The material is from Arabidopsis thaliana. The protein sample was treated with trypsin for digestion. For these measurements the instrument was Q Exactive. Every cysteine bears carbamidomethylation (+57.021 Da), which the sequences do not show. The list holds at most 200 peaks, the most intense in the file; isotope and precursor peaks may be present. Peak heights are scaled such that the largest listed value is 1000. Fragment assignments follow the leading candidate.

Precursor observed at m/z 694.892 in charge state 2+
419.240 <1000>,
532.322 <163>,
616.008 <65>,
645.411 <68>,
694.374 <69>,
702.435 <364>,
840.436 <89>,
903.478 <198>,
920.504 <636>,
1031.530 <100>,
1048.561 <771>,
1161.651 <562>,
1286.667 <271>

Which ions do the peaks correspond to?
419.240	y3
532.322	y4
645.411	y5
702.435	y6
920.504	y7
1048.561	y8
1161.651	y9
903.478	y7-NH3
1031.530	y8-NH3
840.436	b7-NH3

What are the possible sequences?
LNLQW[+31.9898]GLIPFR
Match confidence: high, 90%
Runners-up: none found

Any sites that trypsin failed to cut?
None present.

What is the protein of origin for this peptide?
Plastidial pyruvate kinase 1, chloroplastic (PKP1, Q9LIK0), residues 540 to 550; it is shared, with other genes numbering 3.

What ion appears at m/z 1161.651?
The ion observed at m/z 1161.651 is y9. It represents the last 9 residues (LQWGLIPFR), charge 1+.

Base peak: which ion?
m/z 419.240, ion y3, the last 3 residues (PFR), charge 1+.